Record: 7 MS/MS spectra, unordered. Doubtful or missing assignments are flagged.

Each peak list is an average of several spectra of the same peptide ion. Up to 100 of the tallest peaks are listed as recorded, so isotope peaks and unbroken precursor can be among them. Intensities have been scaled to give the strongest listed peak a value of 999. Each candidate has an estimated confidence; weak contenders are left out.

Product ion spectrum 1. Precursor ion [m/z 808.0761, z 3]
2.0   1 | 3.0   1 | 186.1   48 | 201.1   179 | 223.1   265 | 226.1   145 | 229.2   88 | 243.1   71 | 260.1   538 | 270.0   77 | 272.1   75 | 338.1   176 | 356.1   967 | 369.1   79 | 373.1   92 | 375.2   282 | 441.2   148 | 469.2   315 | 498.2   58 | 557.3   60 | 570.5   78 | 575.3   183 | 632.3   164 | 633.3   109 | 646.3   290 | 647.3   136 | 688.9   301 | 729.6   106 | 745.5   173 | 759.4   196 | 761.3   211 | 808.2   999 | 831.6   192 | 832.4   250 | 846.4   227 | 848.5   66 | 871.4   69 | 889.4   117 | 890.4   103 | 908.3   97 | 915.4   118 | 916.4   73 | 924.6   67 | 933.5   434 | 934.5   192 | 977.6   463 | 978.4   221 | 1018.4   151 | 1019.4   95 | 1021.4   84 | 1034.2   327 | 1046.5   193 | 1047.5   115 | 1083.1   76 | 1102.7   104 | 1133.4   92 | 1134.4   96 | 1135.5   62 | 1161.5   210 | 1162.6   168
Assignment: FAHLYEAGEDKDLSSLASIDLK
Estimated probability: 0.99
Mods: none | Explained intensity: 72% | Cleavages seen: 17 of 21
Annotated peaks: 260.1 y2, 375.2 y3, 575.3 y5, 646.3 y6, 759.4 y7, 846.4 y8, 933.5 y9, 1046.5 y10, 1161.5 y11, 831.6 y16²⁺, 977.6 y18²⁺, 1034.2 y19²⁺, 1102.7 y20²⁺, 356.1 b3, 469.2 b4, 632.3 b5, 761.3 b6, 889.4 b8, 1018.4 b9, 1133.4 b10, 688.9 b12²⁺, 745.5 b13²⁺, 924.6 b17²⁺, 243.1 y2-NH3, 557.3 y5-H2O, 201.1 b2-H2O, 338.1 b3-H2O, 871.4 b8-H2O, 441.2 a4, 832.4 b7 or b15²⁺, 915.4 b17-H2O²⁺ or y9-H2O, 647.3 y6 M+1, 934.5 y9 M+1, 1019.4 b9 M+1, 1047.5 y10 M+1, 1162.6 y11 M+1

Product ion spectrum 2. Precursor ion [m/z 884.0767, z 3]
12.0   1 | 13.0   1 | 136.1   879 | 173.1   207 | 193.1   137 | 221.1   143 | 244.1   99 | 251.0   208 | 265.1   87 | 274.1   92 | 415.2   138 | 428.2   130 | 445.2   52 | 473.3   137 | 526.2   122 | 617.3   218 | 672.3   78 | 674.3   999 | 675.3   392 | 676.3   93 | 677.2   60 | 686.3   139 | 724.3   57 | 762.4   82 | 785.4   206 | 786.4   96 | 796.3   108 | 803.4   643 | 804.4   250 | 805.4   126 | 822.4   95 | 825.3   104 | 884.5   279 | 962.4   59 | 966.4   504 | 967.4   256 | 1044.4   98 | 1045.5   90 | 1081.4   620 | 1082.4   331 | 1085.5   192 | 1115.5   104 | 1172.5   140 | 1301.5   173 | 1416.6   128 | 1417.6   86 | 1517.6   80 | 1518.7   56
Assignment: EKEGLEQFTATDGYDYEGGSNVLK
Estimated probability: 0.90
Mods: none | Explained intensity: 64% | Cleavages seen: 10 of 23
Annotated peaks: 473.3 y4, 617.3 y6, 674.3 y7, 803.4 y8, 966.4 y9, 1081.4 y10, 1301.5 y12, 1416.6 y13, 1517.6 y14, 686.3 b6, 796.3 b7-H2O, 1044.4 b9-H2O, 1115.5 b10-H2O, 785.4 b14²⁺ or y8-H2O, 136.1 imm Y, 804.4 y8 M+1, 967.4 y9 M+1, 1082.4 y10 M+1, 1417.6 y13 M+1, 1518.7 y14 M+1

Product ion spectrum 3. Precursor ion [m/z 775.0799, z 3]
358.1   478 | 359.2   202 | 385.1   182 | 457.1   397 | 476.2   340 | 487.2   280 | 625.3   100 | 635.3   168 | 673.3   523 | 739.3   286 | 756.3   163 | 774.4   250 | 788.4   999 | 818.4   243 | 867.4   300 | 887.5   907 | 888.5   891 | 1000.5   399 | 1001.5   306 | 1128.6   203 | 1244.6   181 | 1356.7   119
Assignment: ASAGAVPVADQLDQLVDSVQLAR
Estimated probability: 0.90
Mods: none | Explained intensity: 64% | Cleavages seen: 10 of 22
Annotated peaks: 359.2 y3, 487.2 y4, 673.3 y6, 788.4 y7, 887.5 y8, 1000.5 y9, 1128.6 y10, 1356.7 y12, 358.1 b5, 457.1 b6, 635.3 b8-H2O, 625.3 a8, 1001.5 y9 M+1

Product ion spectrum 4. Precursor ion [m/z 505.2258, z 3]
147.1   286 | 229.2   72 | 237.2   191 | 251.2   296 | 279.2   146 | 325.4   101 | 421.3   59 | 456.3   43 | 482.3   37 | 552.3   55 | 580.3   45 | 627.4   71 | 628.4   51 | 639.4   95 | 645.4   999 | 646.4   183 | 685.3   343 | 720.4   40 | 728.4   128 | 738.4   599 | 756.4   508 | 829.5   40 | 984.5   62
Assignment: DMVHDSAIDYYGK
Estimated probability: 0.90
Mods: none | Explained intensity: 72% | Cleavages seen: 5 of 12
Annotated peaks: 147.1 y1, 645.4 y5, 829.5 y7, 685.3 b6, 756.4 b7, 984.5 b9, 627.4 y5-H2O, 229.2 b2-H2O, 580.3 b5-H2O, 738.4 b7-H2O, 646.4 y5 M+1

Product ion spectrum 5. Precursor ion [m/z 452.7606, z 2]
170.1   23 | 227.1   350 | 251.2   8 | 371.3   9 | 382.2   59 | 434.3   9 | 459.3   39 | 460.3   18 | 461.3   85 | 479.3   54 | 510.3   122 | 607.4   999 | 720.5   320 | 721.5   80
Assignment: ALLPEFSK
Estimated probability: 0.90
Mods: none | Explained intensity: 70% | Cleavages seen: 3 of 7
Annotated peaks: 510.3 y4, 607.4 y5, 720.5 y6, 721.5 y6 M+1

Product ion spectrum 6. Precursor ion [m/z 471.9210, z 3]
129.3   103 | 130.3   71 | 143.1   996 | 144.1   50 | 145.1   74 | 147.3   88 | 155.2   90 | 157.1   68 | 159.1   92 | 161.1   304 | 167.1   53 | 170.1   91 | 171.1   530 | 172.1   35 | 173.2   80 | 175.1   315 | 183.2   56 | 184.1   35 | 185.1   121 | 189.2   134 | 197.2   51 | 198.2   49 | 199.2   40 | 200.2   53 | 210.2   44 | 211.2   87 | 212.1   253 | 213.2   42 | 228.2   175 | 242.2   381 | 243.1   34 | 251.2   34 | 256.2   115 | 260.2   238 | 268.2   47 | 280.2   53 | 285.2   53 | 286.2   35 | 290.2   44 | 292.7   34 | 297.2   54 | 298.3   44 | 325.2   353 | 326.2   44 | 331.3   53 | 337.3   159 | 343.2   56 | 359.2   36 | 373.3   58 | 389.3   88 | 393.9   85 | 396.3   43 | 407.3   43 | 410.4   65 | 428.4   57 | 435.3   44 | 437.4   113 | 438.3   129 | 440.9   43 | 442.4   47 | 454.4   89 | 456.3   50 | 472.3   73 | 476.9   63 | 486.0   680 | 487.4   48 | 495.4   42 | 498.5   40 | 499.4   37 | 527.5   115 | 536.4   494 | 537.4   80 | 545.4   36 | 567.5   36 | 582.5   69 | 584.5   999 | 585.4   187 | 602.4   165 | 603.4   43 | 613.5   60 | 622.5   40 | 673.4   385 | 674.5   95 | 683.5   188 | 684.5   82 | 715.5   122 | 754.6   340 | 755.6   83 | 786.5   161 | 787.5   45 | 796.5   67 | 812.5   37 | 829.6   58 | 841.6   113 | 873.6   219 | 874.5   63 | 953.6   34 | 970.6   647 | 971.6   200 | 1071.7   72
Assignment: AVATTPSLHFVDR
Estimated probability: 0.99
Mods: none | Explained intensity: 48% | Cleavages seen: 11 of 12
Annotated peaks: 175.1 y1, 290.2 y2, 389.3 y3, 536.4 y4, 673.4 y5, 337.3 y5²⁺, 786.5 y6, 393.9 y6²⁺, 873.6 y7, 437.4 y7²⁺, 970.6 y8, 486.0 y8²⁺, 1071.7 y9, 622.5 y11²⁺, 171.1 b2, 242.2 b3, 343.2 b4, 527.5 y9-H2O²⁺, 325.2 b4-H2O, 143.1 a2, 537.4 y4 M+1, 674.5 y5 M+1, 787.5 y6 M+1, 874.5 y7 M+1, 971.6 y8 M+1

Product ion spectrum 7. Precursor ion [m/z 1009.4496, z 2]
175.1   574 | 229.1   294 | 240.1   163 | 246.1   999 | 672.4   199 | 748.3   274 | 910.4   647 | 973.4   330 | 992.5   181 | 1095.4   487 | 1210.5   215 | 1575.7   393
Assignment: C[+57.0215]LGLYSDNGQYSAADVER
Estimated probability: 0.60
Annotated peaks: 175.1 y1, 910.4 y8, 1095.4 y10, 246.1 a2

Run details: Sample origin: Zea mays. The peptide ions were fragmented by HCD. MS2 resolution: low (0.5 m/z tolerance).